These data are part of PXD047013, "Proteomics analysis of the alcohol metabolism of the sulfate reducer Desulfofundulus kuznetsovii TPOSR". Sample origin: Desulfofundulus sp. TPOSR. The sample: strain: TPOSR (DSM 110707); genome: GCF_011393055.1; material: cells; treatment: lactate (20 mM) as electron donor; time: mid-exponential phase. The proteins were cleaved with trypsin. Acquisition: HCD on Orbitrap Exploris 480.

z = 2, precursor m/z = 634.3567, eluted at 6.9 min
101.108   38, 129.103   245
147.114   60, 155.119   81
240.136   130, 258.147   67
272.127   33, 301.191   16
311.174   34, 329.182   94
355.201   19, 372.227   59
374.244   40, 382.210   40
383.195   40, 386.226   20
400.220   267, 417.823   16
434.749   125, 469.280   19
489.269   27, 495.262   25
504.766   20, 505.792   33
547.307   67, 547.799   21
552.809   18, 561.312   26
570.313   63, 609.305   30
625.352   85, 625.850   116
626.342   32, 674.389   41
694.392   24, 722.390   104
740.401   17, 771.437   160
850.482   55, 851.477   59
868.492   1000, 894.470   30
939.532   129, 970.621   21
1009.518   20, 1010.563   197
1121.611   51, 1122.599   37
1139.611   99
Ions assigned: 147.11: y1, 374.24: y3, 489.27: y4, 674.39: y6, 771.44: y7, 386.23: y7++, 868.49: y8, 434.75: y8++, 939.53: y9, 1010.56: y10, 505.79: y10++, 1139.61: y11, 570.31: y11++, 258.15: b2, 329.18: b3, 400.22: b4, 894.47: b9, 504.77: b10++, 1121.61: b11, 561.31: b11++, 129.10: y1-H2O, 850.48: y8-H2O, 851.48: y8-NH3, 1122.60: y11-NH3, 240.14: b2-H2O, 311.17: b3-H2O, 382.21: b4-H2O, 383.20: b4-NH3, 101.11: a1, 301.19: a3, 372.23: a4, 625.35: precursor-H2O++, 625.85: precursor-NH3++, 272.13: internal-EAA, 495.26: internal-PPGKD, 609.31: internal-PPGKDN
Top candidate: KEAAPPGKDNIK - secure
Modifications: none; Chemical formula: C55H94N16O18; Calculated monoisotopic mass: 1266.6932 Da; Precursor error: +4.5 ppm; Share of listed intensity explained: 89%; Bonds covered: 10 of 11; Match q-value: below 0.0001; Protein: Chemotaxis protein CheA (SAMN02745219_02756, A0A1M6K131); Position in protein: 315-326; Measured neutral mass: 1266.699 Da